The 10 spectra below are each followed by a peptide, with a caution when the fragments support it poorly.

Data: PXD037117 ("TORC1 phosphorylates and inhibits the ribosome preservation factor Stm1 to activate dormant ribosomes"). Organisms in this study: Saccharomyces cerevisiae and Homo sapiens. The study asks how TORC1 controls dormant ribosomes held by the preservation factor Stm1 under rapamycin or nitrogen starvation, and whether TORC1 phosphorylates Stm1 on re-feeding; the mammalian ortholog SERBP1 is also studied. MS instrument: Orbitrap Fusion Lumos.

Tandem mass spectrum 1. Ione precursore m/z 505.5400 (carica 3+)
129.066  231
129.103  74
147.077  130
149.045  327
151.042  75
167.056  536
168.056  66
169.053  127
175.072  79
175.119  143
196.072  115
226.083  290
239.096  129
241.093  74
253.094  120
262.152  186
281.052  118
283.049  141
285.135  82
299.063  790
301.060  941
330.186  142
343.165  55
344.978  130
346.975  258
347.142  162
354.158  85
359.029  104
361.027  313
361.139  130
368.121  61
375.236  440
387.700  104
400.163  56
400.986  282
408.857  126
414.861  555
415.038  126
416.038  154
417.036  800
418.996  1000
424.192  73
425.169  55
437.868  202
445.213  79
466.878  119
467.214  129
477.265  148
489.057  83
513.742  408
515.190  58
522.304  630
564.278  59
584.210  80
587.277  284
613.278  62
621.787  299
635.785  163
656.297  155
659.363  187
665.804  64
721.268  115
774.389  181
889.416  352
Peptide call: SSS[Phospho]FHDDHFLSR (good)
Calculated monoisotopic mass: 1513.5987 Da
What each peak is: 147.077: a2+; 175.072: b2+; 175.119: y1+; 262.152: y2+; 330.186: y5++; 368.121: int. HDD; 375.236: y3+; 387.700: y6++; 400.163: int. FHD; 445.213: y7++; 513.742: y8++; 515.190: int. FHDD; 522.304: y4+; 587.277: y9++; 659.363: y5+; 774.389: y6+; 889.416: y7+

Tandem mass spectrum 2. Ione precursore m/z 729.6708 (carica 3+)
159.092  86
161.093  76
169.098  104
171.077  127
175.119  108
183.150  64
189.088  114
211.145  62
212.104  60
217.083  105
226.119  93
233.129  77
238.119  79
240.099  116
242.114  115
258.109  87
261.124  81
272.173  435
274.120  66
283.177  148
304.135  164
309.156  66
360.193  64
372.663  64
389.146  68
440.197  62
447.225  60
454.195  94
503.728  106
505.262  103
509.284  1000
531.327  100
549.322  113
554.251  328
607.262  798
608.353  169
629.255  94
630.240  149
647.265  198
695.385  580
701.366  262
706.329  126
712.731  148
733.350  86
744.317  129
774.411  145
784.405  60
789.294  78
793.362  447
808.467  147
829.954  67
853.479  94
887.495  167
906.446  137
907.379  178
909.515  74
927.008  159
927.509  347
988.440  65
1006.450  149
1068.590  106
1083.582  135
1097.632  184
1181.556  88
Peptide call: TSASEGNPYVSSTLSVPAS[Phospho]PR (firm)
Calculated monoisotopic mass: 2185.9893 Da
What each peak is: 161.093: a2+; 169.098: int. PA; 171.077: b2-H2O+; 175.119: y1+; 189.088: b2+; 212.104: int. NP; 217.083: int. SE; 233.129: int. PY-CO; 242.114: b3-H2O+; 261.124: int. PY; 272.173: y2+; 304.135: y5++; 360.193: int. PYV; 447.225: int. PYVS; 509.284: y5-H3PO4+; 607.262: y5+; 608.353: y6-H3PO4+; 629.255: b7-H2O+; 630.240: b7-NH3+; 647.265: b7+; 695.385: y7-H3PO4+; 706.329: y6+; 744.317: b8+; 793.362: y7+; 808.467: y8-H3PO4+; 906.446: y8+; 907.379: b9+; 909.515: y9-H3PO4+; 988.440: b10-H2O+; 1006.450: b10+; 1083.582: y11-H3PO4+; 1181.556: y11+

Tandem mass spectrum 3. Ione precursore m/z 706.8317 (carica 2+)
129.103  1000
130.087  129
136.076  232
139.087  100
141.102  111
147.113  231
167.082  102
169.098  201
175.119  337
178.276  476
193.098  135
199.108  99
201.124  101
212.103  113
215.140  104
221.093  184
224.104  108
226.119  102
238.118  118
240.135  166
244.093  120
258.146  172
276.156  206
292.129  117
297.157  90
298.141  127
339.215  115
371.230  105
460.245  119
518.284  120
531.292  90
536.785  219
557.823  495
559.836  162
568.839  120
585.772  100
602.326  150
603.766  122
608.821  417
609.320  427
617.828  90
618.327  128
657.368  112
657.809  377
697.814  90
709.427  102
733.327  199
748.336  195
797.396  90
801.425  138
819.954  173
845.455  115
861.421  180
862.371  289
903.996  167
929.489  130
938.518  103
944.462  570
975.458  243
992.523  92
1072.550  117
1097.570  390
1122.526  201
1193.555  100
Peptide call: LEKT[Phospho]IDDLEEK (firm)
Calculated monoisotopic mass: 1411.6484 Da
What each peak is: 129.103: y1-H2O+; 130.087: y1-NH3+; 147.113: y1+; 215.140: a2+; 258.146: y2-H2O+; 276.156: y2+; 371.230: b3+; 518.284: y4+; 536.785: y9-H3PO4++; 585.772: y9++; 748.336: y6+; 861.421: y7+; 944.462: y8-H3PO4+; 1072.550: y9-H3PO4+

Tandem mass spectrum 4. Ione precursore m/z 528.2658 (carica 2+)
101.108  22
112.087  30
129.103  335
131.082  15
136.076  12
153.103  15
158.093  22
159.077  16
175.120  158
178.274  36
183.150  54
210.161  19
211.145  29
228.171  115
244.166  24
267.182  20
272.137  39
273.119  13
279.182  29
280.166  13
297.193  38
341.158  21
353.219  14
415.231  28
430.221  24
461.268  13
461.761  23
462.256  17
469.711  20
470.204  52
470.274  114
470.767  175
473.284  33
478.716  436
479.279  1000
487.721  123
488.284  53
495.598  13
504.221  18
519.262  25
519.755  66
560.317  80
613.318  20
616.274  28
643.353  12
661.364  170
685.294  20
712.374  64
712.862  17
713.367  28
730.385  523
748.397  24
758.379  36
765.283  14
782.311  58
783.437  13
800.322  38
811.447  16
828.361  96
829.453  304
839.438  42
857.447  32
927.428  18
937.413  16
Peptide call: KVS[Phospho]TSGQIR (good)
Calculated monoisotopic mass: 1054.5172 Da
What each peak is: 101.108: a1+; 112.087: immonium R-NH3; 158.093: y1-NH3+; 175.120: y1+; 210.161: b2-H2O+; 211.145: b2-NH3+; 228.171: b2+; 273.119: int. SGQ; 297.193: b3-H3PO4+; 415.231: y8-H3PO4++; 473.284: y4+; 479.279: precursor-H3PO4++; 519.262: precursor-H2O++; 519.755: precursor-NH3++; 560.317: y5+; 643.353: y6-H2O+; 661.364: y6+; 730.385: y7-H3PO4+; 783.437: b8-H3PO4+; 828.361: y7+; 829.453: y8-H3PO4+; 927.428: y8+

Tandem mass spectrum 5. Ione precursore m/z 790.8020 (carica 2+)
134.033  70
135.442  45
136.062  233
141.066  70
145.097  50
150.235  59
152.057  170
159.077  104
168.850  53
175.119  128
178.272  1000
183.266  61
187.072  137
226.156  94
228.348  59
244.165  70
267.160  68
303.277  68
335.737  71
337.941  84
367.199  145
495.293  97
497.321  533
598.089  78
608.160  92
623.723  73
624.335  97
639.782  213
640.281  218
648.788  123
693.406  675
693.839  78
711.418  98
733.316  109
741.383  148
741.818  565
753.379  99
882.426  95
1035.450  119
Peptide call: GEES[Phospho]SEEEEKGYK (tentative) / GEESS[Phospho]EEEEKGYK (tentative)
The fragments leave the site open.
What each peak is, assuming the first: 159.077: a2+; 187.072: b2+; 367.199: y3+; 495.293: y4+; 624.335: y5+; 648.788: y11-H3PO4++; 741.818: precursor-H3PO4++; 753.379: y6+; 882.426: y7+

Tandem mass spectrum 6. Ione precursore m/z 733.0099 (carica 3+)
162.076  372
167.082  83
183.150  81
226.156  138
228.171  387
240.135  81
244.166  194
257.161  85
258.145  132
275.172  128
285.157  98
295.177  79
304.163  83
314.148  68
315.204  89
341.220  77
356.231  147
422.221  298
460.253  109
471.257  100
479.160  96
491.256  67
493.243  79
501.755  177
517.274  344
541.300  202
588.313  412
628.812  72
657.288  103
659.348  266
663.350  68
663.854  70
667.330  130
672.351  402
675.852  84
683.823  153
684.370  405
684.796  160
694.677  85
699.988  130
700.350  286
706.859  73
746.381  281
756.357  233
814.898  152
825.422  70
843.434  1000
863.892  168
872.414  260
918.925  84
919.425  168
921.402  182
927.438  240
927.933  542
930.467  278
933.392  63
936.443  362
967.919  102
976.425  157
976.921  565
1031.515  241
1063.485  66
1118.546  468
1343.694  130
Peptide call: VKQDSES[Phospho]PKSTSPSAAGGQQK (good) / VKQDS[Phospho]ESPKSTSPSAAGGQQK (speculative)
The fragments leave the site open.
Calculated monoisotopic mass: 2196.0060 Da
What each peak is, assuming the first: 226.156: int. PK; 228.171: b2+; 257.161: y2-H2O+; 258.145: y2-NH3+; 275.172: y2+; 314.148: int. GQQ; 356.231: b3+; 422.221: y9++; 460.253: y4+; 471.257: b4+; 491.256: b9-H3PO4++; 517.274: y5+; 588.313: y6+; 628.812: b12-H3PO4++; 657.288: y19+++; 659.348: y7+; 663.350: y14-H2O++; 663.854: y14-H2O++ iso1; 672.351: y14++; 699.988: y20+++; 700.350: precursor-H3PO4+++; 706.859: y15-H3PO4++; 746.381: y8+; 756.357: b7-H3PO4+; 814.898: y17-H3PO4++; 825.422: y9-H2O+; 843.434: y9+; 863.892: y17++; 872.414: y18-H3PO4++; 921.402: y18++; 930.467: y10+; 936.443: y19-H3PO4++; 976.425: y19-H2O++; 976.921: y19-NH3++; 1031.515: y11+; 1118.546: y12+; 1343.694: y14+

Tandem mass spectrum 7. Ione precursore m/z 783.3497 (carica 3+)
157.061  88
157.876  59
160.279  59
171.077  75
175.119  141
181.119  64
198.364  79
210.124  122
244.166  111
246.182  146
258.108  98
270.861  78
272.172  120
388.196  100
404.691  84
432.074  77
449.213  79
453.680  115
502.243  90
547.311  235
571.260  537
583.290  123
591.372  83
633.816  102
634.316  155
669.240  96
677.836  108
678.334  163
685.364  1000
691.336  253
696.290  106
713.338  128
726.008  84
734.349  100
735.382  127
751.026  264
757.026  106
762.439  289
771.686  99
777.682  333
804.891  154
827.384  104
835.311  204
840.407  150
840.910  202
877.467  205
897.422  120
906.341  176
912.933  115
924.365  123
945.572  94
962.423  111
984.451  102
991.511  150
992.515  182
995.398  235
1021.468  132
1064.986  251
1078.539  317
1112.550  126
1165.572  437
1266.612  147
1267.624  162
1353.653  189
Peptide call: SSGRNS[Phospho]PSAASTSSNDSKAETVK (good)
Calculated monoisotopic mass: 2347.0289 Da
What each peak is: 157.061: b2-H2O+; 246.182: y2+; 388.196: b4+; 449.213: b10-H3PO4++; 453.680: b9-H2O++; 502.243: b5+; 547.311: y5+; 571.260: b6-H3PO4+; 583.290: y11++; 633.816: y12++; 634.316: y12++ iso1; 669.240: b6+; 762.439: y7+; 777.682: precursor-NH3+++; 835.311: b8-H2O+; 840.407: y17++; 840.910: y17++ iso1; 877.467: y8+; 897.422: b10-H3PO4+; 906.341: b9-H2O+; 924.365: b9+; 984.451: b11-H3PO4+; 991.511: y9+; 992.515: y9+ iso1; 995.398: b10+; 1078.539: y10+; 1165.572: y11+; 1266.612: y12+; 1267.624: y12+ iso1; 1353.653: y13+

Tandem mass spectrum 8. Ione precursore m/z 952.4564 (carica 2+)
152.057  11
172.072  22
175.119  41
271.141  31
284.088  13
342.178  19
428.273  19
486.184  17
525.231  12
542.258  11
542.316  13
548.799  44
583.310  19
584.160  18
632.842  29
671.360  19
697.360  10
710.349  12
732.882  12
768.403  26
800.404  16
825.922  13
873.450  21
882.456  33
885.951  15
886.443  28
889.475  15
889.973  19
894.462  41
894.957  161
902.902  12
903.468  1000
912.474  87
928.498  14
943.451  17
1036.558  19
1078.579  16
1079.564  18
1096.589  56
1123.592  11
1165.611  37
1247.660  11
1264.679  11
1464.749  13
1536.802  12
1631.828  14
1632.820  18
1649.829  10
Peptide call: NGVAAEVS[Phospho]PAKEENPRR (firm)
Calculated monoisotopic mass: 1902.8949 Da
What each peak is: 172.072: b2+; 175.119: y1+; 271.141: b3+; 342.178: b4+; 428.273: y3+; 525.231: b6-NH3+; 542.258: b6+; 542.316: y4+; 548.799: y9++; 583.310: y10-H3PO4++; 632.842: y11-H3PO4++; 671.360: y5+; 697.360: y12-H3PO4++; 710.349: b8-H3PO4+; 732.882: y13-H3PO4++; 768.403: y14-H3PO4++; 800.404: y6+; 903.468: precursor-H3PO4++; 928.498: y7+; 943.451: precursor-H2O++; 1078.579: y9-H2O+; 1079.564: y9-NH3+; 1096.589: y9+; 1165.611: y10-H3PO4+; 1264.679: y11-H3PO4+; 1464.749: y13-H3PO4+; 1631.828: b16-H3PO4+; 1632.820: b16-H3PO4+ iso1

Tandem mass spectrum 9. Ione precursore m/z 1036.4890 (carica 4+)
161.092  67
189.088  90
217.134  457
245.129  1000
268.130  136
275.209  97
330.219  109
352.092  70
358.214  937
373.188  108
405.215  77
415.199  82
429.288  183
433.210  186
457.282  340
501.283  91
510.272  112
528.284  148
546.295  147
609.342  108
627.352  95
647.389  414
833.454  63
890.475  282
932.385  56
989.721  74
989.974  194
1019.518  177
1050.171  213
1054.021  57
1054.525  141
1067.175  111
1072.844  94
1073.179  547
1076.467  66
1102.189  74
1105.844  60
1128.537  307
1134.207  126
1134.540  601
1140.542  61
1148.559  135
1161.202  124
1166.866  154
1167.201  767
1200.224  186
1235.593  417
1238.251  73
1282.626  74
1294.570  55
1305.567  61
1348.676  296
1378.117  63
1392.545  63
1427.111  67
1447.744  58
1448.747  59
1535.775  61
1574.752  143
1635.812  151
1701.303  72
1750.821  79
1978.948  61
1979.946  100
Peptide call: STPFIVPSS[Phospho]PTEQEGRQDKPMDTSVLSEEGGEPFQKK (fair) / STPFIVPS[Phospho]SPTEQEGRQDKPMDTSVLSEEGGEPFQKK (speculative) / STPFIVPSSPT[Phospho]EQEGRQDKPMDTSVLSEEGGEPFQKK (speculative)
The fragments leave the site open.
What each peak is, assuming the first: 161.092: a2+; 189.088: b2+; 268.130: b3-H2O+; 275.209: y2+; 352.092: int. PSS[Phospho]; 358.214: int. PFI; 373.188: int. PFQ; 405.215: a4+; 415.199: b4-H2O+; 433.210: b4+; 457.282: int. PFIV; 501.283: int. PFQK; 528.284: b5-H2O+; 546.295: b5+; 627.352: b6-H2O+; 647.389: y5+; 833.454: y7+; 890.475: y8+; 989.974: y18++; 1019.518: y9+; 1054.021: y19++; 1054.525: y19++ iso1; 1148.559: y10+; 1166.866: y31+++; 1235.593: y11+; 1348.676: y12+; 1447.744: y13+; 1448.747: y13+ iso1; 1635.812: y15+; 1978.948: y18+; 1979.946: y18+ iso1

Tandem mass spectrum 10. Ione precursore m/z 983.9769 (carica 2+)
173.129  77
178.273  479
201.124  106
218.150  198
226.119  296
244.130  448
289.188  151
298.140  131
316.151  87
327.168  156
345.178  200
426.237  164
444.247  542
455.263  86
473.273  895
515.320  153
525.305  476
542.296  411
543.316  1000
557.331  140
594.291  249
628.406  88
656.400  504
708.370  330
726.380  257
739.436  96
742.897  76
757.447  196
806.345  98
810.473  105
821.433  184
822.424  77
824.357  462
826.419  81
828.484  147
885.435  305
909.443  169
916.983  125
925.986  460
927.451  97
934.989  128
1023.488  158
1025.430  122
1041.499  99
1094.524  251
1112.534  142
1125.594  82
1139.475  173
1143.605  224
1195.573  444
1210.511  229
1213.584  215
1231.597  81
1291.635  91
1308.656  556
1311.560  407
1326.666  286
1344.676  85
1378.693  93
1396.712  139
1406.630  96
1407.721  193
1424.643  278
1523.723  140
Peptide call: VTDKVLTANSNPSS[Phospho]PSAAK (firm)
Calculated monoisotopic mass: 1965.9409 Da
What each peak is: 173.129: a2+; 201.124: b2+; 218.150: y2+; 244.130: int. DK; 289.188: y3+; 298.140: b3-H2O+; 316.151: b3+; 327.168: int. PSAA; 345.178: int. TDK; 426.237: b4-H2O+; 444.247: b4+; 455.263: y5-H2O+; 473.273: y5+; 515.320: a5+; 525.305: b5-H2O+; 542.296: y6-H3PO4+; 543.316: b5+; 628.406: a6+; 656.400: b6+; 726.380: y8-H3PO4+; 739.436: b7-H2O+; 757.447: b7+; 806.345: y8-H2O+; 810.473: b8-H2O+; 824.357: y8+; 828.484: b8+; 927.451: y10-H3PO4+; 934.989: precursor-H3PO4++; 1025.430: y10+; 1041.499: y11-H3PO4+; 1112.534: y12-H3PO4+; 1125.594: b11-H2O+; 1139.475: y11+; 1143.605: b11+; 1210.511: y12+; 1213.584: y13-H3PO4+; 1311.560: y13+; 1326.666: y14-H3PO4+; 1396.712: b14-H3PO4+; 1406.630: y14-H2O+; 1424.643: y14+; 1523.723: y15+